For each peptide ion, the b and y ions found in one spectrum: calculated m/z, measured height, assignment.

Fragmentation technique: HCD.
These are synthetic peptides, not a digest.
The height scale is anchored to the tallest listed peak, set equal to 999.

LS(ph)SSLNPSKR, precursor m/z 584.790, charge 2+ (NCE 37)
175.119 230 y1
281.090 10 b2
301.174 50 y5(2+)
303.214 30 y2
357.716 30 y6(2+)
390.246 40 y3
401.233 50 y7(2+)
444.749 20 y8(2+)
487.299 999 y4
601.342 639 y5
714.426 200 y6
801.458 220 y7
888.490 100 y8

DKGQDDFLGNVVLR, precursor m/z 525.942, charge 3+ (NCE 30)
175.119 90 y1
243.674 10 y4(2+)
244.129 20 b2
288.203 130 y2
300.695 10 y5(2+)
330.135 40 b6(2+)
385.748 20 y7(2+)
387.271 400 y3
403.669 10 b7(2+)
429.209 40 b4
486.340 160 y4
544.236 50 b5
545.744 10 b10(2+)
595.278 20 b11(2+)
600.383 200 y5
657.404 999 y6
659.263 320 b6
770.488 140 y7
806.332 480 b7
917.557 10 y8
919.416 40 b8
976.437 40 b9
1090.480 50 b10

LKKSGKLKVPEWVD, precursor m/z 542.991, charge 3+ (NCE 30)
134.045 170 y1
233.113 210 y2
242.186 130 b2
321.719 20 b6(2+)
370.281 30 b3
419.193 10 y3
442.308 10 b8(2+)
457.313 20 b4
491.842 50 b9(2+)
514.335 10 b5
540.369 20 b10(2+)
604.890 240 b11(2+)
642.430 30 b6
645.288 20 y5
693.393 60 y12(2+)
697.930 999 b12(2+)
747.464 130 b13(2+)
755.514 10 b7
757.440 20 y13(2+)
982.677 40 b9